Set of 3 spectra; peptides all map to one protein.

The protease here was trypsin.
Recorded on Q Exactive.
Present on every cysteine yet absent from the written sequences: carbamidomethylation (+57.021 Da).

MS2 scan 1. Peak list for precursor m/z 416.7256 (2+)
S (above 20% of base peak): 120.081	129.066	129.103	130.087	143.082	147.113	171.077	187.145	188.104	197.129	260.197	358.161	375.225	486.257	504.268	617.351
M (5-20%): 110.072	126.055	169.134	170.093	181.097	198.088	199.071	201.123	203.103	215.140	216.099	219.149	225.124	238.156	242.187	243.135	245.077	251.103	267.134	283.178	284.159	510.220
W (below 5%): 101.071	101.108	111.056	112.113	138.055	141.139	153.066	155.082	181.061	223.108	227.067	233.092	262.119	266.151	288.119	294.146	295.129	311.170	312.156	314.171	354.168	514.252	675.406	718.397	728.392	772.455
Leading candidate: NTIEDLK (secure)
Fragment assignments: y(2) = 260.197; y(1)-H2O = 129.103; y(1) = 147.113; y(4) = 504.268; y(1)-NH3 = 130.087; internal IED = 358.161; a(2) = 188.104; internal TI-H2O = 197.129; y(4)-H2O = 486.257; y(3) = 375.225; internal TI-CO = 187.145; y(5) = 617.351; internal IE-H2O = 225.124; b(2) = 216.099; internal ED = 245.077; b(2)-H2O = 198.088; y(2)-H2O = 242.187; internal TI = 215.140; internal IE = 243.135; b(2)-NH3 = 199.071; internal ED-H2O = 227.067; b(3)-H2O = 311.170; y(6) = 718.397; imm. K = 101.108; b(3)-NH3 = 312.156

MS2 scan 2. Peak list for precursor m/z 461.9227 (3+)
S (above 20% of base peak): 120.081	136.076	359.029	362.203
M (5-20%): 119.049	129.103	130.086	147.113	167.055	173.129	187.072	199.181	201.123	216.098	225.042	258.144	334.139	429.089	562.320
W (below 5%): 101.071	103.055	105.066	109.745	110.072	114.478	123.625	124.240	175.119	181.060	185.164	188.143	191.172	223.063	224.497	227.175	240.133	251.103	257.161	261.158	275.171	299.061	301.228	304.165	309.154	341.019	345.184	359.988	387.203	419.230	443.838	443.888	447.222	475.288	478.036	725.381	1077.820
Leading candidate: LLEGFVYSLSQK (secure)
Fragment assignments: imm. Y = 136.076; imm. F = 120.081; y(3) = 362.203; y(1)-H2O = 129.103; y(5) = 562.320; internal EGF = 334.139; internal SL-CO = 173.129; a(2) = 199.181; y(1) = 147.113; y(2)-NH3 = 258.144; internal SL = 201.123; internal EG = 187.072; y(1)-NH3 = 130.086; internal SQ = 216.098; y(2) = 275.171; b(2) = 227.175; y(4) = 475.288; y(6) = 725.381; internal LEGF = 447.222; internal GFV = 304.165; internal YS = 251.103; y(2)-H2O = 257.161; imm. Q = 101.071

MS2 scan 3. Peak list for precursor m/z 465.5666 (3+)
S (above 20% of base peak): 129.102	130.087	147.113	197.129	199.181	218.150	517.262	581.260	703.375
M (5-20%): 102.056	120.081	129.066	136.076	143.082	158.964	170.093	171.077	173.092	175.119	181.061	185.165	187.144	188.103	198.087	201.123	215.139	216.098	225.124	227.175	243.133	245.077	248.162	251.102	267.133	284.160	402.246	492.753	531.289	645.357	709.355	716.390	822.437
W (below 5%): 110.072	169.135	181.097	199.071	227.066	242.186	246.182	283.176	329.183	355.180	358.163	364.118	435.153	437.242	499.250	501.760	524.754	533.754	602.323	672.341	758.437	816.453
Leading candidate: NTIEDLKSM(ox)EAK (secure)
Fragment assignments: y(1)-H2O = 129.102; y(1) = 147.113; y(5) = 581.260; y(5)-CH4SO = 517.262; y(2) = 218.150; y(1)-NH3 = 130.087; y(6) = 709.355; a(2) = 188.103; y(6)-CH4SO = 645.357; imm. E = 102.056; y(7) = 822.437; y(2)-NH3 = 201.123; b(2) = 216.098; b(2)-H2O = 198.087; b(9)++ = 524.754; y(9)++ = 533.754; y(6)++ = 355.180; y(9)-CH4SO++ = 501.760; y(7)-CH4SO = 758.437; internal IED = 358.163; b(3) = 329.183; b(2)-NH3 = 199.071; internal SM(ox)E = 364.118; internal SM(ox)EA = 435.153

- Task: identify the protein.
  Selenium metabolism protein YedF (yedF, A0A0B7GUF4, Treponema phagedenis).

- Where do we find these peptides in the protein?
  LLEGFVYSLSQK (107-118), NTIEDLK (140-146), NTIEDLKSMEAK (140-151).

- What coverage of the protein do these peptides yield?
  Coverage by residue: 24 of 195 (12%).